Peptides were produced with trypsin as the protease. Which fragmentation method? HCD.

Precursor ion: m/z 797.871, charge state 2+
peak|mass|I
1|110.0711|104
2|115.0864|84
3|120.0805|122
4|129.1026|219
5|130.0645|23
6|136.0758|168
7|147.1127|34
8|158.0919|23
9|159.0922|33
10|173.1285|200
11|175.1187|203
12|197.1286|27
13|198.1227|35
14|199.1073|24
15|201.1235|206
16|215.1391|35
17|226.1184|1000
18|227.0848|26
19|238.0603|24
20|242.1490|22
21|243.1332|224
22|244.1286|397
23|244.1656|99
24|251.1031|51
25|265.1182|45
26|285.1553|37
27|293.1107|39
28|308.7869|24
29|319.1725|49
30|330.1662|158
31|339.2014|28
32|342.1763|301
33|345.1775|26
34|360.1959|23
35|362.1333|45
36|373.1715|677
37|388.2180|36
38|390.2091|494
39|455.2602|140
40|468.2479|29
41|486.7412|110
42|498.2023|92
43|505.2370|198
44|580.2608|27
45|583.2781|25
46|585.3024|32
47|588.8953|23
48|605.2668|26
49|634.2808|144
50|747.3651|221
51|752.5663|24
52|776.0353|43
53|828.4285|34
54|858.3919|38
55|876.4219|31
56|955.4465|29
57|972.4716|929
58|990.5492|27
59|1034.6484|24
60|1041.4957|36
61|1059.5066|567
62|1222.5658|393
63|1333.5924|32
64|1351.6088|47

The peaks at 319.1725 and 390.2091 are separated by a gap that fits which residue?
The gap equals 71.0366 and corresponds to alanine (A), which has a residue mass of 71.0371.

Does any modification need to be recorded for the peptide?
Yes, report carbamylation on the N-terminus.

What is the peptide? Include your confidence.
[Carbamyl]-SIEYSPQLEDAGSR
Est. probability: 0.99

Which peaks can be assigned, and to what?
b2-18 226.1184; y9 972.4716; b3 373.1715; y10 1059.5066; y4 390.2091; b2 244.1286; y11 1222.5658; int(IE) 243.1332; y7 747.3651; y1 175.1187; y5 505.2370; imm Y 136.0758; y6 634.2808; y9^2 486.7412; int(YS) 251.1031; y3 319.1725; y12 1351.6088; int(EY-28) 265.1182; int(EY) 293.1107; y8-17 858.3919; y10-18 1041.4957; int(IE-28) 215.1391; b12 1333.5924; int(PQLE) 468.2479; y9-17 955.4465; int(PQL) 339.2014; a3 345.1775; y1-17 158.0919; int(QL) 242.1490

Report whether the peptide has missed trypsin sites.
No missed cleavages.

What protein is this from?
Basement membrane-specific heparan sulfate proteoglycan core protein (HSPG2, P98160), residues 93 to 106.

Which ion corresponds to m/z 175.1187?
m/z 175.1187: y1, the last residue (R), charge 1+.